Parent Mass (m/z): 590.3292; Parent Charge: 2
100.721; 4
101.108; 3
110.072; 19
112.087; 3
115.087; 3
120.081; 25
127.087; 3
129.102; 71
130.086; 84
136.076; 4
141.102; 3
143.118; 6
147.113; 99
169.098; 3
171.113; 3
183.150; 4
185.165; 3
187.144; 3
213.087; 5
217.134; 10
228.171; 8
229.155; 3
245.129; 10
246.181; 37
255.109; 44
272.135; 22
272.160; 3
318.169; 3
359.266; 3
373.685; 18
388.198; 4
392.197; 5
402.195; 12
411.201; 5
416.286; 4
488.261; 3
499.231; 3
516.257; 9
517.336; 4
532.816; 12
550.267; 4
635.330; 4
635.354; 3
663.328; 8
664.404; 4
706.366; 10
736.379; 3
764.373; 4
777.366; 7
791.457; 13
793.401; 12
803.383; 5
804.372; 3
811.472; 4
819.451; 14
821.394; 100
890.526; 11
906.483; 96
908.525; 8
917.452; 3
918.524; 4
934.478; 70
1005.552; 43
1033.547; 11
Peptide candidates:
1. DRPFFTGLVK - very strong
Calculated mass: 1178.6448 Da; Precursor error: -0.8 ppm; Share of listed intensity explained: 88%; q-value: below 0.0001; Observed mass: 1178.644 Da
Fragment matches: Imm-K (101.108); Imm-R-NH3 (112.087); Imm-F (120.081); y1-H2O (129.102); y1-NH3 (130.086); internal GL-CO (143.118); y1 (147.113); internal GL (171.113); internal PF-CO (217.134); y2-H2O (228.171); y2-NH3 (229.155); internal PF (245.129); y2 (246.181); b2-NH3 (255.109); b2 (272.135); internal TGL (272.160); y3 (359.266); b6-H2O²⁺ (373.685); internal PFF (392.197); b7-H2O²⁺ (402.195); b7²⁺ (411.201); y4 (416.286); a4 (488.261); b4-NH3 (499.231); b4 (516.257); y5 (517.336); y9²⁺ (532.816); internal PFFTG (550.267); a5 (635.330); b5 (663.328); y6 (664.404); a6 (736.379); b6 (764.373); a7 (793.401); b7-H2O (803.383); b7-NH3 (804.372); y7 (811.472); b7 (821.394); a8 (906.483); y8 (908.525); b8-NH3 (917.452); b8 (934.478); a9 (1005.552); b9 (1033.547)

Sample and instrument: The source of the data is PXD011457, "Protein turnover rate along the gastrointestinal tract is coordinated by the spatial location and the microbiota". The sample was taken from Mus musculus. The study measures protein turnover and expression of intestinal epithelial cell proteins in mice by in vivo stable isotope labelling over time. Five intestinal segments are compared, and germ-free mice are compared with conventionally raised mice. Experimental condition: fraction: SAX fraction pH 11. Digestion: trypsin. Dissociation method: HCD.